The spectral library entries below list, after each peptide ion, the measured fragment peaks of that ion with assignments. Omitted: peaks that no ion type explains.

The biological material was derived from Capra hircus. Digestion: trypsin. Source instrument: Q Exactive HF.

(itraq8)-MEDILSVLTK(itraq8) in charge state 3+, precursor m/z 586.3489
(305.210 m/z, 11) "cleaved tag"
(436.254 m/z, 11) "b1"
(451.314 m/z, 27) "y1"
(552.361 m/z, 40) "y2"
(665.448 m/z, 20) "y3"
(680.319 m/z, 100) "b3"
(793.400 m/z, 39) "b4"
(906.484 m/z, 13) "b5"
(975.511 m/z, 22) "b6-H2O"
(993.526 m/z, 7) "b6"
Reliability: very high, 99%

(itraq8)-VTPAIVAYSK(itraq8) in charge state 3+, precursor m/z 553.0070
(136.076 m/z, 59) "imm(Y)"
(141.103 m/z, 6) "PA-CO internal"
(169.097 m/z, 7) "PA internal"
(171.112 m/z, 3) "VA internal"
(213.159 m/z, 3) "IV internal"
(282.181 m/z, 3) "PAI internal"
(305.209 m/z, 12) "cleaved tag"
(376.281 m/z, 6) "a1"
(404.277 m/z, 47) "b1"
(451.314 m/z, 28) "y1"
(487.313 m/z, 22) "b2-H2O"
(505.324 m/z, 48) "b2"
(538.346 m/z, 49) "y2"
(645.420 m/z, 21) "a4"
(673.414 m/z, 100) "b4"
(701.409 m/z, 22) "y3"
(758.501 m/z, 10) "a5"
(772.450 m/z, 13) "y4"
(786.496 m/z, 58) "b5"
(871.520 m/z, 4) "y5"
(885.575 m/z, 7) "b6"
(956.604 m/z, 4) "b7"
Reliability: very high, 99%